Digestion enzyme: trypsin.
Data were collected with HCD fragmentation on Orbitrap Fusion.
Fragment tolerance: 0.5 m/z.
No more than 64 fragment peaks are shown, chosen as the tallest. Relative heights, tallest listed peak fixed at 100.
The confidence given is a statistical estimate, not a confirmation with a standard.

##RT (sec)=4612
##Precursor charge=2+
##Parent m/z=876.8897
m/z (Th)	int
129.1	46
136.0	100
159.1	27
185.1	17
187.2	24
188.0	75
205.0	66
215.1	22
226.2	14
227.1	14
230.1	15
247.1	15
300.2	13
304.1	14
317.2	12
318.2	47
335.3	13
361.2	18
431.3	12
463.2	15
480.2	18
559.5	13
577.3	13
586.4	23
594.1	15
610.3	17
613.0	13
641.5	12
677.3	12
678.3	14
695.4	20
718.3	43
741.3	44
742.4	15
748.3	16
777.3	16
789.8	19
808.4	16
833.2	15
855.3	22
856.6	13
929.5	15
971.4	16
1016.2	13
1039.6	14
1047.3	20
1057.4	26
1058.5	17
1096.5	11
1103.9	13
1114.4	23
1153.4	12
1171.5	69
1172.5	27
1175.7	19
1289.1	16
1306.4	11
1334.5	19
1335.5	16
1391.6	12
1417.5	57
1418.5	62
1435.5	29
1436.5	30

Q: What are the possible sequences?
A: KGNYFMGGSDGGYTIW, 99%

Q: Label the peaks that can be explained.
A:
mz,ion
136.0,immonium Y
159.1,immonium W
188.0,y1-NH3
205.0,y1
300.2,b3
318.2,y2
463.2,b4
586.4,b12++
610.3,b5
718.3,b14++
741.3,b6
742.4,b6 isotope
855.3,b8
1057.4,b10
1058.5,b10 isotope
1096.5,b11-H2O
1114.4,b11
1153.4,b12-H2O
1171.5,b12
1172.5,b12 isotope
1334.5,b13
1335.5,b13 isotope
1417.5,b14-H2O
1418.5,b14-NH3
1435.5,b14
1436.5,b14 isotope

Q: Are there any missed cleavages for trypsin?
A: 1 missed, following K1.